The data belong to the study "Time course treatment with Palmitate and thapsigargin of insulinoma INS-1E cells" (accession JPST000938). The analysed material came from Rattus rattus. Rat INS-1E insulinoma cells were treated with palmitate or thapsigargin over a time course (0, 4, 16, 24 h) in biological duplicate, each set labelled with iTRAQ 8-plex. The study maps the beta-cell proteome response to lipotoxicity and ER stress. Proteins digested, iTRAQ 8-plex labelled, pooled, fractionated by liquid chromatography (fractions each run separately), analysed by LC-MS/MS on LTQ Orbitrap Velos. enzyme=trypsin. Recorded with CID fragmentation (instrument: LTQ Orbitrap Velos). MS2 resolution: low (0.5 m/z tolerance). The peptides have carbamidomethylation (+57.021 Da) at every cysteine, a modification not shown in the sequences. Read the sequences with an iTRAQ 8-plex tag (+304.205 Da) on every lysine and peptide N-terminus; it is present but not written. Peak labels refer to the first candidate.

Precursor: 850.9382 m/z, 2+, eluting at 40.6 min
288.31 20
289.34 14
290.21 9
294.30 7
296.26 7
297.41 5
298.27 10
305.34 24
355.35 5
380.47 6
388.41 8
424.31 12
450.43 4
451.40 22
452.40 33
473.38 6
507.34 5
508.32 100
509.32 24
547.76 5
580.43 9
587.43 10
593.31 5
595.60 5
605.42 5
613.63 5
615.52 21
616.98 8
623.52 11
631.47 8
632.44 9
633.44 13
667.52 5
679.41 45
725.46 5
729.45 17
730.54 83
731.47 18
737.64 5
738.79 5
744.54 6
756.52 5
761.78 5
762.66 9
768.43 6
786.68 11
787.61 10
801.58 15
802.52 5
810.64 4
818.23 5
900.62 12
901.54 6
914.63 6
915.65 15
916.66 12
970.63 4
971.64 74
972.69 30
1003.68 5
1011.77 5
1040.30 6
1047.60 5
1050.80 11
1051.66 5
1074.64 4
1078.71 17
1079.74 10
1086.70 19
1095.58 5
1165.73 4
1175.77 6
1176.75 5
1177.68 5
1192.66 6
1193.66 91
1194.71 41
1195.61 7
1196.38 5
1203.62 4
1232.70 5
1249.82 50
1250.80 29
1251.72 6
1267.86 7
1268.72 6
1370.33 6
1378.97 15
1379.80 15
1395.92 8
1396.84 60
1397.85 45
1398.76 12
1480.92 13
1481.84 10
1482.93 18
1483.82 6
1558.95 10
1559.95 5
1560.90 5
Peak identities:
  451.40 y1
  508.32 y2
  623.52 y3
  786.68 y4
  900.62 y5
  971.64 y6
  1086.70 y7
  1249.82 y8
  452.40 b1
  615.52 b2
  730.54 b3
  801.58 b4
  915.65 b5
  1078.71 b6
  1193.66 b7
  605.42 y3-H2O
  1175.77 b7-H2O
  424.31 a1
  587.43 a2
  1165.73 a7
  509.32 y2+i
  731.47 b3+i
  802.52 b4+i
  901.54 y5+i
  972.69 y6+i
  1079.74 b6+i
  1194.71 b7+i
Assignment: FYDANYDGK
Reliability: 99%
Competing matches: none in contention
Calculated mass: 1699.8667 Da; Mass error: -2.9 ppm; Matched intensity: 51%; Backbone bonds with an ion: 8 of 8